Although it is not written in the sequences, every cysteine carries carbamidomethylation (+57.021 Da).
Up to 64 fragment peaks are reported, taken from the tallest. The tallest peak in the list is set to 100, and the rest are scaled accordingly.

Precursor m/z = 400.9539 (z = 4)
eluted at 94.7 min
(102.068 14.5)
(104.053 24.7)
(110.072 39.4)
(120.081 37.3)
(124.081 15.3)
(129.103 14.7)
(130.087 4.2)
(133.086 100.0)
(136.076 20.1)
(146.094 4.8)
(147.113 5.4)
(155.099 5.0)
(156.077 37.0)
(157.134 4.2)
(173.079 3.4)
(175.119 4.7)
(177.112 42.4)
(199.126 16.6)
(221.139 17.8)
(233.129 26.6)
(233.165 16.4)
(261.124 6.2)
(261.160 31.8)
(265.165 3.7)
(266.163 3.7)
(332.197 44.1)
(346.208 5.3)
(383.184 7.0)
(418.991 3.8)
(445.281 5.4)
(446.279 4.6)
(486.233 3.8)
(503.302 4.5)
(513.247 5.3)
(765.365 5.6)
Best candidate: FLALMPYTDQHKH
Conf.: 99%
Elemental formula: C74H109N19O19S
Calculated monoisotopic mass: 1599.7868 Da
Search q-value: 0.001
Measured neutral mass: 1599.786 Da
Order not shown by the fragments: F1-L2, P6-Y7, T8-K12
Fragment matches: 156.077 y1; 765.365 y6; 383.184 y6^2; 513.247 y8^2; 261.160 b2; 332.197 b3; 445.281 b4; 266.163 y2-H2O; 233.165 a2; 233.129 internal PY-CO; 261.124 internal PY; 104.053 immonium M; 110.072 immonium H; 120.081 immonium F; 136.076 immonium Y

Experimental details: Proteolysis: trypsin. Instrument = Q Exactive HF; fragmentation = HCD.